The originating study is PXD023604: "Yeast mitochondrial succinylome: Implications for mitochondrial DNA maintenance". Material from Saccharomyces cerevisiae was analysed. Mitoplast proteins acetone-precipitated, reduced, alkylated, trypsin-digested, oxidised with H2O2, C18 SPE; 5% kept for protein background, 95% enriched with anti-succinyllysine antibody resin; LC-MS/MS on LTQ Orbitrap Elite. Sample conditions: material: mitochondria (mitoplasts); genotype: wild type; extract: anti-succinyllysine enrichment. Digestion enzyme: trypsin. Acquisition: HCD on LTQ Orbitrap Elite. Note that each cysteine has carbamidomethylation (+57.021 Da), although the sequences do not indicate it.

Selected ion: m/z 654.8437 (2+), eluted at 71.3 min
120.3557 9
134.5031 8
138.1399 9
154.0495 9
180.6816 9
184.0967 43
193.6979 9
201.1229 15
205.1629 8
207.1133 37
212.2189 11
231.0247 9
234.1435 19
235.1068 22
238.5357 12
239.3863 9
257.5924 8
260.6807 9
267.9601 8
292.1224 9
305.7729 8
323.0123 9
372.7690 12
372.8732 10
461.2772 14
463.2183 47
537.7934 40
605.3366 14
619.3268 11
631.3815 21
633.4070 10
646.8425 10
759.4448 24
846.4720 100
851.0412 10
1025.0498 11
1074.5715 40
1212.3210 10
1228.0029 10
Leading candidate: AYK[Succinyl]SQAVNISK
Confidence: confident, 99%
Next best: n/a
Molecular formula: C57H93N15O20
Intensity explained: 57%
Bond coverage: 7 of 10
Taxon: Saccharomyces cerevisiae
Measured neutral mass: 1307.673 Da
Peak identities: 846.4720 = y8; 463.2183 = b3; 537.7934 = y9^2; 1074.5715 = y9; 207.1133 = a2; 759.4448 = y7; 235.1068 = b2; 631.3815 = y6; 234.1435 = y2; 201.1229 = IS internal; 461.2772 = y4; 619.3268 = y10^2